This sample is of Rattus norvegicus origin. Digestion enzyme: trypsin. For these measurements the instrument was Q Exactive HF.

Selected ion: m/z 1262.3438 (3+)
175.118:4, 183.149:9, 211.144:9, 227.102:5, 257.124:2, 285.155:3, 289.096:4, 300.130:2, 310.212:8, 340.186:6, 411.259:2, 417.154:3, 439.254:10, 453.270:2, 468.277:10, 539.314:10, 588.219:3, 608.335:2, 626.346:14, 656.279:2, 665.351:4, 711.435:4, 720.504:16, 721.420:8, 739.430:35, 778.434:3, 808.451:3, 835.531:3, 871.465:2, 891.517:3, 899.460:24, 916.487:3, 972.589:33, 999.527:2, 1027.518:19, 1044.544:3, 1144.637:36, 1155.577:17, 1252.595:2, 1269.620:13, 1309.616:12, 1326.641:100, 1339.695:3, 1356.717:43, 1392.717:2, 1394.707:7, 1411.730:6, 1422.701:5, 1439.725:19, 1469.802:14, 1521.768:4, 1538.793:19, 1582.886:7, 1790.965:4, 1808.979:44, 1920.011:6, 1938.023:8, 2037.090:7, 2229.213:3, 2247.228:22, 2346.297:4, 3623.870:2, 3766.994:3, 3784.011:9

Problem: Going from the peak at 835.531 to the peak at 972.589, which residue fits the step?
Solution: Subtraction gives 137.058, which matches the residue mass of histidine (H) (137.059).

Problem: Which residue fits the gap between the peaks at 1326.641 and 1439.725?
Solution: The gap amounts to 113.084; the matching residue is leucine or isoleucine (L/I) at residue mass 113.084.

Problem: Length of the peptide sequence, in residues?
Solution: Residue count: 28.

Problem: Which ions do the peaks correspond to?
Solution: y1 at 175.12, y3 at 720.50, y4 at 835.53, y5 at 972.59, y7 at 1144.64, y9 at 1356.72, y10 at 1469.80, y11 at 1582.89, y13 at 1808.98, y14 at 1938.02, y15 at 2037.09, y17 at 2247.23, y18 at 2346.30, b1 at 468.28, b2 at 539.31, b3 at 626.35, b4 at 739.43, b5 at 899.46, b6 at 1027.52, b7 at 1155.58, b8 at 1269.62, b9 at 1326.64, b10 at 1439.73, b11 at 1538.79, y9-NH3 at 1339.70, y13-H2O at 1790.97, y14-H2O at 1920.01, y17-H2O at 2229.21, b3-H2O at 608.34, b4-H2O at 721.42, b8-NH3 at 1252.60, b9-NH3 at 1309.62, b10-NH3 at 1422.70, b11-NH3 at 1521.77, a4 at 711.44, a5 at 871.47, a6 at 999.53, a10 at 1411.73, PI-CO internal at 183.15, PI internal at 211.14, EP internal at 227.10, QQ internal at 257.12, NGI internal at 285.16, C(+57.02)Q internal at 289.10, QNG internal at 300.13, IVP internal at 310.21, PEI internal at 340.19, C(+57.02)QQ internal at 417.15, PIVE internal at 439.25, PEIL internal at 453.27, PIVEPE internal at 665.35

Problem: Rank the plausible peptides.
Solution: {"(+304.21)-YASIC(+57.02)QQNGIVPIVEPEILPDGDHDLK(+304.21)R": 0.99}